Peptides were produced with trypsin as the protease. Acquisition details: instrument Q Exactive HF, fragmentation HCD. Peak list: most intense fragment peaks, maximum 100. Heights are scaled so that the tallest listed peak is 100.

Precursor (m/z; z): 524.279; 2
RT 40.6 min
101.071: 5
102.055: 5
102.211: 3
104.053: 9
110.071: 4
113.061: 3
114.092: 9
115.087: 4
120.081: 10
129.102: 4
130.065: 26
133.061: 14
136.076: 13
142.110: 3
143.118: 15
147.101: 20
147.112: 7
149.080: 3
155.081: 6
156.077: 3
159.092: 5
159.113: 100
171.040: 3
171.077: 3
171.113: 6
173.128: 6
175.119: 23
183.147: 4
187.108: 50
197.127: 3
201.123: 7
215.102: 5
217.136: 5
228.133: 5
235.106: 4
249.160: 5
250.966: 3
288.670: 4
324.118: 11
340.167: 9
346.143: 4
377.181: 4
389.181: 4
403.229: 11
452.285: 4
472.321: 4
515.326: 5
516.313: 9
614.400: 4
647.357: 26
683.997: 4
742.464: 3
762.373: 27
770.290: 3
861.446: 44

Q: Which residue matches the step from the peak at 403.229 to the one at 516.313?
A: Gap 113.084: leucine or isoleucine (L/I), residue mass 113.084.

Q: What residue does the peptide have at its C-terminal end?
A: Arginine [R].

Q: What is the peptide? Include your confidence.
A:
- SVVDMIVER (prob. 99%)

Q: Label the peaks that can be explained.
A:
- imm E, 102.055
- imm M, 104.053
- a(2), 159.113
- y(1), 175.119
- b(2), 187.108
- internal VD, 215.102
- internal VDM, 346.143
- y(3), 403.229
- y(4), 516.313
- y(5), 647.357
- y(6), 762.373
- y(7), 861.446

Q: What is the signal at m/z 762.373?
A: The signal at m/z 762.373 corresponds to y(6), namely the last 6 residues (DMIVER), charge 1+.

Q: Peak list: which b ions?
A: b2.

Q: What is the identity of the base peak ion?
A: The signal at m/z 159.113 is annotated a(2): the first 2 residues (SV), charge 1+, minus CO.